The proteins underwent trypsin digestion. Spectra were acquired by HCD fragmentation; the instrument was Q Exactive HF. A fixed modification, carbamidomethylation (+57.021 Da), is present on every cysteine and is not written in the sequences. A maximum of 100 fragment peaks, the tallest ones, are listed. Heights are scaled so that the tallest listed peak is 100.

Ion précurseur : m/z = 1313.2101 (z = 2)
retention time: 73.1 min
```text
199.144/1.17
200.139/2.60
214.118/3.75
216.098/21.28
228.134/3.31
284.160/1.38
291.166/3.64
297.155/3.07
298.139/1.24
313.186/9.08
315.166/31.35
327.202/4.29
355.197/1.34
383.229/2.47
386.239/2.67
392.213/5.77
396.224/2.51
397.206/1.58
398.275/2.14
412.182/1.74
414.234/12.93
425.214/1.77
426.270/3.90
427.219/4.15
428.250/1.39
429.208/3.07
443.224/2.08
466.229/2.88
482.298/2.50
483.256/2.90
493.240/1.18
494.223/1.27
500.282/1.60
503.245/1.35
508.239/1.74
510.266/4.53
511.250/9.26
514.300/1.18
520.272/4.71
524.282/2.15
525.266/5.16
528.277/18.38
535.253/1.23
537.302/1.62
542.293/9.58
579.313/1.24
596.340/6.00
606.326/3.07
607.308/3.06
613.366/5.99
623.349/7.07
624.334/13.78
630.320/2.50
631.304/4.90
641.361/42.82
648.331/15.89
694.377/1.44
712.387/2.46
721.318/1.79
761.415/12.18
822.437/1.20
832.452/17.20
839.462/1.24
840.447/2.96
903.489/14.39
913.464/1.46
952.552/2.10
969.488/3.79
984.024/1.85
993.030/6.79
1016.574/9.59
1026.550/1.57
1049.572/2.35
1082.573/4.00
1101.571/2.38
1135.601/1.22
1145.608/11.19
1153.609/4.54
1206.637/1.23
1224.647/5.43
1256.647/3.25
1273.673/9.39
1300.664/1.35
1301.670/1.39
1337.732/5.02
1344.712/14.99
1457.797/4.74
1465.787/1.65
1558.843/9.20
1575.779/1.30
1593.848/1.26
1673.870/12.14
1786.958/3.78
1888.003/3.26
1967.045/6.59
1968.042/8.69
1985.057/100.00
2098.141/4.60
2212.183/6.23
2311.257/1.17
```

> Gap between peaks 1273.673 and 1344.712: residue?
Between the peaks lies a gap of 71.039, matching alanine (A), for which the residue mass is 71.037.

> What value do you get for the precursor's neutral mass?
The expression (m/z − 1.00728) × 2 evaluates to 2624.406 Da.

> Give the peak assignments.
291.166 y3
392.213 y4
520.272 y5
648.331 y6
761.415 y7
832.452 y8
903.489 y9
1016.574 y10
1145.608 y11
1273.673 y12
1344.712 y13
1457.797 y14
1558.843 y15
1673.870 y16
1786.958 y17
1888.003 y18
1985.057 y19
993.030 y19++
2098.141 y20
1049.572 y20++
2212.183 y21
2311.257 y22
216.098 b2
315.166 b3
414.234 b4
528.277 b5
641.361 b6
839.462 b8
952.552 b9
503.245 y5-NH3
630.320 y6-H2O
631.304 y6-NH3
1256.647 y12-NH3
1967.045 y19-H2O
1968.042 y19-NH3
984.024 y19-H2O++
297.155 b3-H2O
298.139 b3-NH3
396.224 b4-H2O
397.206 b4-NH3
510.266 b5-H2O
511.250 b5-NH3
623.349 b6-H2O
624.334 b6-NH3
822.437 b8-NH3
386.239 a4
500.282 a5
613.366 a6
199.144 internal VV
200.139 internal QV-CO
214.118 internal VN
228.134 internal QV
313.186 internal VVN
327.202 internal QVV
426.270 internal VVNI
427.219 internal PTLD

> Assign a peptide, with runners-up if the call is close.
SQVVNIPTLDTLAQELAAIQQTGSK
Confidence: 99%

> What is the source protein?
Slr1926 protein (slr1926, P74478), residues 58 to 82.

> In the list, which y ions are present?
y3, y4, y5, y6, y7, y8, y9, y10, y11, y12, y13, y14, y15, y16, y17, y18, y19, y20, y21 and y22.